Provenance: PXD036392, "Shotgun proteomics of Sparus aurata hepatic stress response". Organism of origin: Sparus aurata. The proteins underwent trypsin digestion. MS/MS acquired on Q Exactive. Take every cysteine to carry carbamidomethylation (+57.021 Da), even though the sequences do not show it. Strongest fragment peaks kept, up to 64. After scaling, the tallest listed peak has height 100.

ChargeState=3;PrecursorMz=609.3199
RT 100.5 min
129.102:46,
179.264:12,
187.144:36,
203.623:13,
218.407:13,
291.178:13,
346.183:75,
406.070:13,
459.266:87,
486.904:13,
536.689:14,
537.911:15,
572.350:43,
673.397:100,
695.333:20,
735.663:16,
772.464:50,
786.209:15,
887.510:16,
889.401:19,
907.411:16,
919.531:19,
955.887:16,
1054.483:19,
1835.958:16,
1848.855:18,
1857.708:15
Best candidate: KFGTDEQTFVTILGNR
Confidence in the match: probable
Other contenders: nothing close
Mods: none
Chemical formula: C81H128N22O26
Precursor error: +0.5 ppm
Matched intensity: 57%
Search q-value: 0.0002
Protein's organism: Sparus aurata
What each peak is: 673.397 y6 | 459.266 y4 | 346.183 y3 | 772.464 y7 | 572.350 y5 | 919.531 y8 | 889.401 b8-H2O | 1054.483 b9 | 907.411 b8